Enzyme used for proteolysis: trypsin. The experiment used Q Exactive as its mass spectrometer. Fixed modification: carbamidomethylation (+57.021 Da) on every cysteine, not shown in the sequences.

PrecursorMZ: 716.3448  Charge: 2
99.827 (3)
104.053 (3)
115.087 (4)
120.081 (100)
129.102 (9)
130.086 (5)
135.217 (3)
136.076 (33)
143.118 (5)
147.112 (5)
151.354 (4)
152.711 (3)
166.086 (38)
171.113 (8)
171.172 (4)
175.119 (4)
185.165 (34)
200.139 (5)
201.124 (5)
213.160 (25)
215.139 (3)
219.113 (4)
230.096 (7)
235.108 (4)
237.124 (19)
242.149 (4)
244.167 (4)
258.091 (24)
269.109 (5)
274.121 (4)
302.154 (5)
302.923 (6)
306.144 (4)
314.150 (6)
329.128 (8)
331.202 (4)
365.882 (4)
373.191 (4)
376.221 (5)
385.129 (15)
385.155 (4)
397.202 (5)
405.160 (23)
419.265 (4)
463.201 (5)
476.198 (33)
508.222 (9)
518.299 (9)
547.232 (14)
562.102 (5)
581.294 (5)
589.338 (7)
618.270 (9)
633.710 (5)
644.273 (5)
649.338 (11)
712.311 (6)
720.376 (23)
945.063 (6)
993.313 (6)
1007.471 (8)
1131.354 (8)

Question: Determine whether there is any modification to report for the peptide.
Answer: No, none to report.

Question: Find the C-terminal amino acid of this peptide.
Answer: Phenylalanine [F].

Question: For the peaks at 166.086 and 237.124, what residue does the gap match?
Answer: The residue matching the gap of 71.038 is alanine (A), residue mass 71.037.

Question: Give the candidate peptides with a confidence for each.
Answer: VIYAAMAPCFAAF (99%)

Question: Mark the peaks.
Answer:
m/z 166.086: y1
m/z 237.124: y2
m/z 712.311: y6
m/z 213.160: b2
m/z 376.221: b3
m/z 518.299: b5
m/z 649.338: b6
m/z 720.376: b7
m/z 219.113: y2-H2O
m/z 185.165: a2
m/z 230.096: internal PC-CO
m/z 235.108: internal YA
m/z 258.091: internal PC
m/z 274.121: internal AAM
m/z 306.144: internal YAA
m/z 329.128: internal APC
m/z 405.160: internal PCF
m/z 476.198: internal APCF
m/z 547.232: internal PCFAA
m/z 104.053: imm M
m/z 120.081: imm F
m/z 136.076: imm Y

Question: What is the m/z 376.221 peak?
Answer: The ion b3 accounts for m/z 376.221: the first 3 residues (VIY), charge 1+.

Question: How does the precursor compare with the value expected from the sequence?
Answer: Theory gives m/z 716.3436; the error is then +1.7 ppm.

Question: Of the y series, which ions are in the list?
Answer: y1, y2 and y6.

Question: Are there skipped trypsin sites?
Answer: Missed sites: 0.